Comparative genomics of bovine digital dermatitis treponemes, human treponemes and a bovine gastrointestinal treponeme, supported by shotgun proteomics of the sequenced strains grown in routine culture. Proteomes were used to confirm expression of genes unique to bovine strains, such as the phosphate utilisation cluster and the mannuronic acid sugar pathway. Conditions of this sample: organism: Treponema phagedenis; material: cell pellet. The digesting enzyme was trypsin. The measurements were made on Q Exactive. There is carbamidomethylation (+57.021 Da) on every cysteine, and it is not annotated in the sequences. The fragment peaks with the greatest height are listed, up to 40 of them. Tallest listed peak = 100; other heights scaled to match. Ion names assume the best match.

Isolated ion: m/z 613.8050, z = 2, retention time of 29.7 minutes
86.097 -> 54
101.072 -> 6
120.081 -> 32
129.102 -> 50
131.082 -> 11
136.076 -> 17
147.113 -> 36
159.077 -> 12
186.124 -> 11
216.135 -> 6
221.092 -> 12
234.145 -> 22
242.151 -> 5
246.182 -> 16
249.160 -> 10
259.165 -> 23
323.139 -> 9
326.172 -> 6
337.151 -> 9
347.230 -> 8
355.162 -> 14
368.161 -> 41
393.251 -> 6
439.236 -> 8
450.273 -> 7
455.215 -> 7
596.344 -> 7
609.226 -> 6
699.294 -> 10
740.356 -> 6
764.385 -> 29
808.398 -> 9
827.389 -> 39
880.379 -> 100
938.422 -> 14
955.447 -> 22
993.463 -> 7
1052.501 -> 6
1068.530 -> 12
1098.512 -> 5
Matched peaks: y1 = 147.113 | y2 = 234.145 | y3 = 347.230 | y7 = 740.356 | y8 = 827.389 | y9 = 955.447 | y10 = 1068.530 | b2 = 159.077 | b9 = 880.379 | b10 = 993.463 | y1-H2O = 129.102 | y2-H2O = 216.135 | y9-NH3 = 938.422 | a2 = 131.082 | internal LQ = 242.151 | Imm-L/I = 86.097 | Imm-Q = 101.072
Best match: SALQSANADLSK with a sodium ion in place of a proton (+21.982 Da); the site is not settled (confidence 90%)
Neutral mass: 1225.595 Da